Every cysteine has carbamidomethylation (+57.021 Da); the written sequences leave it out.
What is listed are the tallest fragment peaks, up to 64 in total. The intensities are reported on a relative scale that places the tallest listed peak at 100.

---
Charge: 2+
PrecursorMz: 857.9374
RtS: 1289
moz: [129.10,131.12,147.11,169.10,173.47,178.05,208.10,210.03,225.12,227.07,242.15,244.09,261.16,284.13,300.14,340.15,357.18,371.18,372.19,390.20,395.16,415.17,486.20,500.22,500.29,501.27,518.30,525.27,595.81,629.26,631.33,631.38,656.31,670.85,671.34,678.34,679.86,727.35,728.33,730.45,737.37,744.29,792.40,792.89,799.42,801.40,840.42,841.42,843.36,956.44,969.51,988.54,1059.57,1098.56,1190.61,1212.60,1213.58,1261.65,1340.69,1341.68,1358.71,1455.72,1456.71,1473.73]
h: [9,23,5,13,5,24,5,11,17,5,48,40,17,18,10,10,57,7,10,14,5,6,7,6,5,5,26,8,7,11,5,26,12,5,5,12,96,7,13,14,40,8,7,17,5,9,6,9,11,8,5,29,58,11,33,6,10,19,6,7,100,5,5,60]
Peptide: IQDPAMAEEVLKENK
Estimated confidence: 0.99
Modifications: none | Formula: C73H123N19O26S | Monoisotopic mass: 1713.8607 Da | Share of listed intensity explained: 83% | Backbone bonds with an ion: 13 of 14 | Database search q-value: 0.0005 | Measured neutral mass: 1713.860 Da | Order not shown by the fragments: none
Peak assignments: y1 147.11 | y2 261.16 | y3 390.20 | y4 518.30 | y5 631.38 | y6 730.45 | y8 988.54 | y9 1059.57 | y10 1190.61 | y10(2+) 595.81 | y11 1261.65 | y11(2+) 631.33 | y12 1358.71 | y12(2+) 679.86 | y13 1473.73 | y13(2+) 737.37 | y14(2+) 801.40 | b2 242.15 | b3 357.18 | b5 525.27 | b6 656.31 | b7 727.35 | y1-18 129.10 | y3-18 372.19 | y4-18 500.29 | y4-17 501.27 | y12-18 1340.69 | y12-17 1341.68 | y12-18(2+) 670.85 | y12-17(2+) 671.34 | y13-18 1455.72 | y13-17 1456.71 | y14-18(2+) 792.40 | y14-17(2+) 792.89 | b2-17 225.12 | b3-17 340.15 | internal PA 169.10 | internal QD 244.09 | internal DPA 284.13 | internal PAM 300.14 | internal PAMA 371.18 | internal DPAM 415.17 | internal PAMAE 500.22 | internal PAMAEE 629.26

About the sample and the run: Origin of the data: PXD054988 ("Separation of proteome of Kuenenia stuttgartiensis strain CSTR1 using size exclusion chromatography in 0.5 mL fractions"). Species sampled: Candidatus Kuenenia stuttgartensis. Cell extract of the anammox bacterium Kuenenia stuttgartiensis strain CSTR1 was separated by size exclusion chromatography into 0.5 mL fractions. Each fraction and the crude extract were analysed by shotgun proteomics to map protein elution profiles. Conditions of this sample: run type: fraction series; strain: CSTR1; material: cell extract; extract: size exclusion fraction F17 (0.5 mL); fraction: F17. The proteins were cleaved with trypsin. Run on Orbitrap Fusion, fragmented with HCD.